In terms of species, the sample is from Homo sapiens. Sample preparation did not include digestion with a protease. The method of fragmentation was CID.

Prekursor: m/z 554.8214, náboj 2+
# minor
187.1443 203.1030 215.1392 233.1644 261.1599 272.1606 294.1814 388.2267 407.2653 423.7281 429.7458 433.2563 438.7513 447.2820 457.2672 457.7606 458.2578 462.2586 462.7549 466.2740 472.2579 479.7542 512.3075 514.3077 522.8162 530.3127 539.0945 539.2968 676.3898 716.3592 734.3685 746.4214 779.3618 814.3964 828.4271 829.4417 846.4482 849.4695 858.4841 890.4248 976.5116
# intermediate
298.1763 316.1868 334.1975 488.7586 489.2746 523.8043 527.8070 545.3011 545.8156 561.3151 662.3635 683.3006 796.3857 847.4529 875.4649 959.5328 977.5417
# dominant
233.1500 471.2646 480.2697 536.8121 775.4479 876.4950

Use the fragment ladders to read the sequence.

Converting the precursor at m/z 554.8214 (2+) to neutral mass gives 1107.628 Da.

Reading the y ions from the C-terminus, with water plus a proton (19.018) as the start:
y2 233.1500: +214.1322 = a gap that fits L/I + T (order open)
y3 334.1975: +101.0475 = T
y4 447.2820: +113.0845 = L/I
y6 676.3898: +229.1078 = a gap that fits Q + T (order open)
Remaining mass between the last y ion and MH+: 432.25 = an open gap

b series read N-terminus first; origin at a proton (1.007):
b 433.2563: +432.2490 = an open gap
b 561.3151: +128.0588 = Q
b 662.3635: +101.0484 = T
b 775.4479: +113.0844 = L/I
b 876.4950: +101.0471 = T
b 977.5417: +101.0467 = T
Remainder from the last b ion to MH+ minus water: 113.08 = L/I

These singly charged ions give only part of the sequence: [432.2490]QTLTTL. Any L could be I.

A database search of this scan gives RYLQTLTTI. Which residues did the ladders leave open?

RYL weighs 432.249, for the gap of 432.2490.
Total: 1107.629 Da calculated, 1107.628 Da from the precursor.

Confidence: firm
Peak annotations: 233.1500 (y2), 334.1975 (y3), 447.2820 (y4), 676.3898 (y6), 433.2563 (b3), 561.3151 (b4), 662.3635 (b5), 775.4479 (b6), 388.2267 (b6++), 876.4950 (b7), 438.7513 (b7++), 977.5417 (b8), 489.2746 (b8++), 215.1392 (y2-H2O), 316.1868 (y3-H2O), 858.4841 (b7-H2O), 429.7458 (b7-H2O++), 959.5328 (b8-H2O), 480.2697 (b8-H2O++), 545.8156 (prec-H2O++), 203.1030 (internal-TT)